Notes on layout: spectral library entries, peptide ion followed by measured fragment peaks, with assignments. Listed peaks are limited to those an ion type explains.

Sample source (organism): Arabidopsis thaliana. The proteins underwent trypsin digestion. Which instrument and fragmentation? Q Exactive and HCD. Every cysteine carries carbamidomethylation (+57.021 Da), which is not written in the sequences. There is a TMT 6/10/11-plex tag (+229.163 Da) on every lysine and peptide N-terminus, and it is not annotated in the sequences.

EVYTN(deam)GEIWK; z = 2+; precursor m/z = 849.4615
-----
159.090|7 immonium W,
230.170|80 intact tag,
331.218|16 a1,
359.212|66 b1,
376.274|50 y1,
430.285|20 a2,
458.280|51 b2,
562.356|45 y2,
593.347|9 a3,
621.342|38 b3,
675.437|20 y3,
694.397|4 a4,
704.378|7 b4-H2O,
722.399|20 b4,
804.484|5 y4,
819.403|8 b5-H2O,
837.418|93 b5,
840.457|13 p-H2O^2,
861.503|100 y5,
894.440|4 b6,
976.530|36 y6,
1023.480|28 b7,
1077.583|26 y7,
1136.576|13 b8,
1240.639|26 y8,
1322.638|7 b9,
1339.720|16 y9
-----
Confidence: secure

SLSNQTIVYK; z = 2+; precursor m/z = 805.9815
-----
230.170|86 intact tag,
289.208|7 a1,
317.201|17 b1,
376.275|56 y1,
430.281|7 b2,
517.318|6 b3,
539.342|29 y2,
631.360|7 b4,
638.406|8 y3,
751.488|8 y4,
759.412|11 b5,
796.960|75 p-H2O^2,
797.459|100 p-NH3^2,
860.465|14 b6,
1072.601|9 b8,
1181.662|6 y8,
1235.670|9 b9
-----
Confidence: secure